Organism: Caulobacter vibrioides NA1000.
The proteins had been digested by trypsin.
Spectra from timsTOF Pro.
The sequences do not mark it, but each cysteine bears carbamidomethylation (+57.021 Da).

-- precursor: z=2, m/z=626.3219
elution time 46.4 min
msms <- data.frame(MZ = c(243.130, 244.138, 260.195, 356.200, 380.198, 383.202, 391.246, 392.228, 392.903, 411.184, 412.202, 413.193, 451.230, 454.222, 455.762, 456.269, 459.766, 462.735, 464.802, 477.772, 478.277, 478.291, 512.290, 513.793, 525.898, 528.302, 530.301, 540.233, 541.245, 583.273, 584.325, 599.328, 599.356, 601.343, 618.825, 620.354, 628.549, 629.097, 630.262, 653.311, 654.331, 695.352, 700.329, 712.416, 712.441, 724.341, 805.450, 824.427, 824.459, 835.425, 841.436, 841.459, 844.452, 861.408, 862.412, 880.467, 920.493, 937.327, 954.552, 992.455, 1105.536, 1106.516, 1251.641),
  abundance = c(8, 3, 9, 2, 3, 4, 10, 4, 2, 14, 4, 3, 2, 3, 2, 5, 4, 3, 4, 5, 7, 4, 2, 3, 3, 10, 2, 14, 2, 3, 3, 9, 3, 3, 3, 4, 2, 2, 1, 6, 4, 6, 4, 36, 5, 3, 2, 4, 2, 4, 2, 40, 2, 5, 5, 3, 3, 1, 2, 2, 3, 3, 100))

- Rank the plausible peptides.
  * [-17.0265]-QDALELAHMLK, 0.99

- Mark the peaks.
  1251.641 [parent], 841.459 [y7], 712.416 [y6], 540.233 [b5], 411.184 [b4], 528.302 [y4], 260.195 [y2], 599.328 [y5], 653.311 [b6], 477.772 [y8^2], 861.408 [b8], 824.427 [y7-NH3], 724.341 [b7], 1105.536 [b10], 451.230 [internal-ELAH], 992.455 [b9], 954.552 [y8]

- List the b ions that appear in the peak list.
  b4, b5, b6, b7, b8, b9 and b10.